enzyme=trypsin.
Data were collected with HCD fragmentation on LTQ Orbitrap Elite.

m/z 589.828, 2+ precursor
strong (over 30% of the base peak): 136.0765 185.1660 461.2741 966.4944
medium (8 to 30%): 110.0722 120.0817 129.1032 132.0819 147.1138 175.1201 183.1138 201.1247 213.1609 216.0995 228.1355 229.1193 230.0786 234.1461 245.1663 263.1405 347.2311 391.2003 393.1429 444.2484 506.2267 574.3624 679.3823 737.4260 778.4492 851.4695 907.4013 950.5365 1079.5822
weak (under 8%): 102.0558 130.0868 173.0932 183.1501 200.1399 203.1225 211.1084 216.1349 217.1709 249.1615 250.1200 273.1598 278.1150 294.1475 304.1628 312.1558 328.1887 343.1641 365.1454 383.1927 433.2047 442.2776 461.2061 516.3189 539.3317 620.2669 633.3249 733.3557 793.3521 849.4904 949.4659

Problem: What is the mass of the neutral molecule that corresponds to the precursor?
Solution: Subtract 1.00728 from the m/z and multiply the result by 2: 1177.641 Da.

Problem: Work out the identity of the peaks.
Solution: 147.1138: y1 | 234.1461: y2 | 347.2311: y3 | 461.2741: y4 | 574.3624: y5 | 737.4260: y6 | 851.4695: y7 | 966.4944: y8 | 1079.5822: y9 | 213.1609: b2 | 328.1887: b3 | 129.1032: y1-H2O | 130.0868: y1-NH3 | 216.1349: y2-H2O | 444.2484: y4-NH3 | 949.4659: y8-NH3 | 185.1660: a2 | 183.1138: int LS-H2O | 200.1399: int IN-CO | 201.1247: int LS | 228.1355: int IN | 229.1193: int LD | 230.0786: int DN | 250.1200: int NY-CO | 278.1150: int NY | 343.1641: int LDN | 391.2003: int NYI | 393.1429: int DNY | 506.2267: int LDNY | 136.0765: immonium Y

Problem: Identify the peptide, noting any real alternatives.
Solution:
- VLDNYINLSK, almost certain, 99%

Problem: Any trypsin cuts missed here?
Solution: None.